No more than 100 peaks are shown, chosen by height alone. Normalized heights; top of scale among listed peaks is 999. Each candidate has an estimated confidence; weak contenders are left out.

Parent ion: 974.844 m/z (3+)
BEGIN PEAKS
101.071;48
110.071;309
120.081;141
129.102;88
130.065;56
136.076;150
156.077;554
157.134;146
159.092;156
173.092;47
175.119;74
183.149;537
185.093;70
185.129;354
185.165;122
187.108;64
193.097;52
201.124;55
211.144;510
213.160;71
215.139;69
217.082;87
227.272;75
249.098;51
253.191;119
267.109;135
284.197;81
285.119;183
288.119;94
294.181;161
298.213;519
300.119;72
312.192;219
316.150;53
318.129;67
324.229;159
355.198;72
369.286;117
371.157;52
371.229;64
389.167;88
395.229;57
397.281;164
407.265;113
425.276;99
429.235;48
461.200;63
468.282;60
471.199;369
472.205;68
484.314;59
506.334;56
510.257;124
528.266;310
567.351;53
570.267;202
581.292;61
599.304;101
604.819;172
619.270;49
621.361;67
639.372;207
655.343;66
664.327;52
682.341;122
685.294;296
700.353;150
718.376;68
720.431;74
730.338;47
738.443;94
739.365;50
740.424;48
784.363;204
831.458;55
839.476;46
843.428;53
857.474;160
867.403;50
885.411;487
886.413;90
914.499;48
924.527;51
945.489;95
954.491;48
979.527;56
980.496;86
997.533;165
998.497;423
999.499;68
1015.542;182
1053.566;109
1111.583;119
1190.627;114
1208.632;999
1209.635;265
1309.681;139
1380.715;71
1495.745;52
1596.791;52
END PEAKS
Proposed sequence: LAIVSTSNAGTPLTTDATPLLTVDVWEH (very high)
Mods: none | Elemental formula: C130H208N32O44 | Explained intensity: 80% | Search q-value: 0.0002 | Measured neutral mass: 2921.510 Da | Termini: one end was not made by the enzyme | Order not shown by the fragments: L1-A2, T6-A9, P12-T14
Fragment ions: 1208.632 y10 | 156.077 y1 | 183.149 int(PL-CO) | 298.213 b3 | 211.144 int(PL) | 885.411 y7 | 998.497 y8 | 471.199 y3 | 185.129 b2 | 528.266 int(PLTTD) | 110.071 imm. H | 685.294 y5 | 1209.635 y10 isotope | 312.192 int(TPL) | 639.372 int(PLLTVD) | 784.363 y6 | 570.267 y4 | 285.119 y2 | 1015.542 b11 | 604.819 y10++ | 997.533 b11-H2O | 397.281 b4 | 294.181 int(TPL-H2O) | 857.474 b9 | 324.229 int(PLL) | 159.092 imm. W | 157.134 a2 | 1309.681 y11 | 267.109 y2-H2O | 185.165 int(IV-CO) | 1111.583 y9 | 369.286 a4 | 1190.627 y10-H2O | 599.304 int(PLTTDA) | 425.276 int(TPLL) | 945.489 y17-H2O++ | 288.119 int(TDA) | 886.413 y7 isotope | 389.167 int(TTDA) | 217.082 int(TD) | 284.197 int(AIV) | 300.119 int(TTD-H2O) | 1380.715 y12 | 213.160 int(IV) | 215.139 int(LT) | 999.499 y8 isotope | 472.205 y3 isotope | 318.129 int(TTD) | 655.343 y11++ | 187.108 int(VS) | 371.229 int(AIVS) | 484.314 b5 | 201.124 int(TV) | 316.150 int(TVD) | 567.351 b6-H2O | 1495.745 y13 | 1596.791 y14 | 739.365 y13-H2O++ | 867.403 y7-H2O | 914.499 b10 | 429.235 int(LTVD) | 954.491 y17++ | 173.092 int(AT)

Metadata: The peptides come from proteins digested with trypsin. Precursors were fragmented using HCD.